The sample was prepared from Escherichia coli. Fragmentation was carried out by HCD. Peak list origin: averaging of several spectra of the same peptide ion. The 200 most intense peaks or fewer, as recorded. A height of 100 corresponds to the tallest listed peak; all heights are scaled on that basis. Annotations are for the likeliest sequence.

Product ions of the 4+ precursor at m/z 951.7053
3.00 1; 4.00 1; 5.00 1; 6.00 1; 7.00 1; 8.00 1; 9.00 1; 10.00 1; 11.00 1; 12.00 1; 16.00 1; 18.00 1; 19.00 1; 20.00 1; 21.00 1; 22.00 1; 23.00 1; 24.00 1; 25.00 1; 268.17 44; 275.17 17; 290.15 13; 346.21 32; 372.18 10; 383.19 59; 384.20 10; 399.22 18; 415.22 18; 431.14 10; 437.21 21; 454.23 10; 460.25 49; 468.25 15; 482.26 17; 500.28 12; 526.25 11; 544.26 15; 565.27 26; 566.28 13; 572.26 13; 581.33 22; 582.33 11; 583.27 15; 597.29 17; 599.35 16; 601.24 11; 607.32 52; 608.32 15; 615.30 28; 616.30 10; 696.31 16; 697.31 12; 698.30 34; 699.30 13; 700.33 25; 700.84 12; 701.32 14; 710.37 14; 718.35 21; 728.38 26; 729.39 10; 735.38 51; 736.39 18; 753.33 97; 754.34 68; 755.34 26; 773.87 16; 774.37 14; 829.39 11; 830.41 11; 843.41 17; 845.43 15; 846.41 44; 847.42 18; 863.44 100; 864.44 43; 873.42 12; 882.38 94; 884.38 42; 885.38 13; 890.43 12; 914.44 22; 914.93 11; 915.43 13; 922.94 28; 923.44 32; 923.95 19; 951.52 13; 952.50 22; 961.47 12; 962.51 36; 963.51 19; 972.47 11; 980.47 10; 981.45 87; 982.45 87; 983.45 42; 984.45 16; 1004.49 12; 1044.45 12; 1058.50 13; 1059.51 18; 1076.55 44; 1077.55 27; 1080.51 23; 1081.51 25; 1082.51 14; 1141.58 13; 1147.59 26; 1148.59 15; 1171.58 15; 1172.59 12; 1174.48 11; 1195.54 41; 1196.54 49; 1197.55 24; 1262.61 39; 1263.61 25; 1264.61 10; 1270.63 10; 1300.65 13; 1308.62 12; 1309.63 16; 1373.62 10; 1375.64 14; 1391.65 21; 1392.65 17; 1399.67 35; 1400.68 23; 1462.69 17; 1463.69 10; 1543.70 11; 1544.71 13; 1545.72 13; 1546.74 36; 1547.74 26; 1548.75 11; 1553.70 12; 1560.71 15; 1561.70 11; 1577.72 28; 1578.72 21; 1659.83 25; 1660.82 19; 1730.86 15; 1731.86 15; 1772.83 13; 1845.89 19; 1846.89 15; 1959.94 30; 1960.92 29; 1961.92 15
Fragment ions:
863.44: y7
383.19: PGID internal
607.32: y5
735.38: y6
460.25: y4
1076.55: y9
268.17: b3-H2O
846.41: y7-NH3
864.44: y7 iso1
1262.61: y11
1546.74: b14
962.51: y8
1399.67: b13
346.21: y3
923.44: y17(2+) iso1
1959.94: b18
1960.92: b18 iso1
1577.72: y14
922.94: y17(2+)
615.30: b6
1077.55: y9 iso1
1547.74: b14 iso1
1147.59: y10
728.38: b7
1659.83: b15
700.33: b13(2+)
1263.61: y11 iso1
1400.68: b13 iso1
1578.72: y14 iso1
1391.65: y12
718.35: y6-NH3
963.51: y8 iso1
1845.89: b17
1660.82: b15 iso1
923.95: y17(2+) iso2
415.22: b4
847.42: y7-NH3 iso1
736.39: y6 iso1
1059.51: y9-NH3
1392.65: y12 iso1
275.17: y2
597.29: b6-H2O
1462.69: y13
843.41: b8
773.87: b14(2+)
544.26: b5
1730.86: b16
583.27: PGIDAE internal
1846.89: b17 iso1
1148.59: y10 iso1
1731.86: b16 iso1
1961.92: b18 iso2
608.32: y5 iso1
710.37: b7-H2O
774.37: b14(2+) iso1
1141.58: b11
700.84: b13(2+) iso1
830.41: b15(2+)
1548.75: b14 iso2
526.25: b5-H2O
454.23: PGIDA internal
1463.69: y13 iso1
729.39: b7 iso1
431.14: DAED internal
1264.61: y11 iso2
384.20: PGID internal iso1
616.30: b6 iso1
372.18: LEE internal
980.47: b18(2+)
1270.63: b12
Proposed sequence: ATLEEAIDAAREEFLADNPGIDAEDANVQQFNAQK
Confidence: 99%
Modifications: none
Bond coverage: 26 of 34
Organism: Escherichia coli